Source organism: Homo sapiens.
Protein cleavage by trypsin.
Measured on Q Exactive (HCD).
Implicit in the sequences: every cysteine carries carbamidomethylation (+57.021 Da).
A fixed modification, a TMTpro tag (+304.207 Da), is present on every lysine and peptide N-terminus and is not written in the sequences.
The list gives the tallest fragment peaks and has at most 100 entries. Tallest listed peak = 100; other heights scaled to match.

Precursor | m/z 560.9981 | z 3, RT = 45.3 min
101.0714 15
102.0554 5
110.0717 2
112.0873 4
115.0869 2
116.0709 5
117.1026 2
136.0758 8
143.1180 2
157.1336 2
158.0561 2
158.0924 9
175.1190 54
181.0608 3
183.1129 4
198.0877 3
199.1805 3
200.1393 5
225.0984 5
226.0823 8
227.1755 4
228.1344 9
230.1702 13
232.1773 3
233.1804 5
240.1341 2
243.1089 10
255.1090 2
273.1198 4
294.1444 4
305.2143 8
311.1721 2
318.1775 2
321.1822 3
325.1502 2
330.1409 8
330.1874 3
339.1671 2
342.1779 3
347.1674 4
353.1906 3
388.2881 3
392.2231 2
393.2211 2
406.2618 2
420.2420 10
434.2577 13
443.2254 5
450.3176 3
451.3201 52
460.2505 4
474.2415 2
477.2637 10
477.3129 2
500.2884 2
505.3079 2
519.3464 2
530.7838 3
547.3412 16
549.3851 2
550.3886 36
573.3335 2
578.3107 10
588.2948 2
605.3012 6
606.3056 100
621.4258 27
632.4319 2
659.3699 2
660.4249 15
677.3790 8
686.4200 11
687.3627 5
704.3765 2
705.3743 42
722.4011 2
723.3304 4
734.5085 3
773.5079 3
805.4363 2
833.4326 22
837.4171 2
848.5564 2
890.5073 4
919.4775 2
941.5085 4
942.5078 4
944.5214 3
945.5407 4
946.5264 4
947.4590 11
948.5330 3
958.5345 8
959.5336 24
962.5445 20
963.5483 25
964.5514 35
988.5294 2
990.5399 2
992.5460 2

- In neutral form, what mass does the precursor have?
  The value is 1679.972 Da, the product of (m/z − 1.00728) and 3.

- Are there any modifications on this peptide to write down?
  Yes; deamidation on N1.

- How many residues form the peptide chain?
  10 residues.

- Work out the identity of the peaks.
  b3 (606.3056), y1 (451.3201), b4 (705.3743), y2 (550.3886), y3 (621.4258), b5 (833.4326), imm Q (101.0714), b2 (477.2637), b1 (420.2420), a3 (578.3107), tag ion (305.2143), a4 (677.3790), imm E (102.0554), b4-H2O (687.3627), y4 (734.5085), internal VQN (342.1779), a5 (805.4363), y5 (848.5564), b3-H2O (588.2948)

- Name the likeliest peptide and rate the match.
  N[+0.9840]GEVQNLAVK
Probability: 0.99

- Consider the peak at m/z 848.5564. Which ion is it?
  The peak at m/z 848.5564 belongs to y5, i.e. the last 5 residues (NLAVK), charge 1+.